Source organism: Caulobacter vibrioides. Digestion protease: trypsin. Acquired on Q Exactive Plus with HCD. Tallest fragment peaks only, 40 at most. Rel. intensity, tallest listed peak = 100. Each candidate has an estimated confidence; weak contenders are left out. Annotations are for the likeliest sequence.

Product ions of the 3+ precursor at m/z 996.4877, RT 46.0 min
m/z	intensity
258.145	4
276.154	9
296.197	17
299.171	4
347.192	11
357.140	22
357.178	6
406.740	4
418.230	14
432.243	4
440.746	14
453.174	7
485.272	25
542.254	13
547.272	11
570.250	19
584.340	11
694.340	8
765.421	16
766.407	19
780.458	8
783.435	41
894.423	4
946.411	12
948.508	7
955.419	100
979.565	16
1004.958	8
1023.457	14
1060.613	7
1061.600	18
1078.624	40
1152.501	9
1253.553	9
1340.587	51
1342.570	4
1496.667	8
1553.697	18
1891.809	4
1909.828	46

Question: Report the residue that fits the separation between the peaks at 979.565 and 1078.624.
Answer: Taking the difference yields 99.059, in agreement with valine (V), residue mass 99.068.

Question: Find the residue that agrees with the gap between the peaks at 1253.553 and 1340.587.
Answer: Subtraction gives 87.034, which matches the residue mass of serine (S) (87.032).

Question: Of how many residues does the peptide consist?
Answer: Peptide length = 30 residues.

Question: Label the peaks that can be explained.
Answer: 276.154 [y2], 347.192 [y3], 418.230 [y4], 547.272 [y5], 694.340 [y6], 894.423 [y8], 1023.457 [y9], 1152.501 [y10], 1253.553 [y11], 1340.587 [y12], 1496.667 [y14], 1553.697 [y15], 1909.828 [y19], 955.419 [y19^2], 1004.958 [y20^2], 299.171 [b3], 783.435 [b8], 440.746 [b9^2], 979.565 [b10], 1078.624 [b11], 258.145 [y2-18], 1891.809 [y19-18], 946.411 [y19-18^2], 765.421 [b8-18], 766.407 [b8-17], 1060.613 [b11-18], 1061.600 [b11-17], 296.197 [internal PVV], 357.140 [internal PGSD], 357.178 [internal DAGI]

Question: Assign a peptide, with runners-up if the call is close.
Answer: QAVKDAGIPVVPGSDGGVSTEEEAFEAAEK
Probability correct: 99%

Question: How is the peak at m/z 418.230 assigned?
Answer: At m/z 418.230: y4, corresponding to the last 4 residues (AAEK), charge 1+.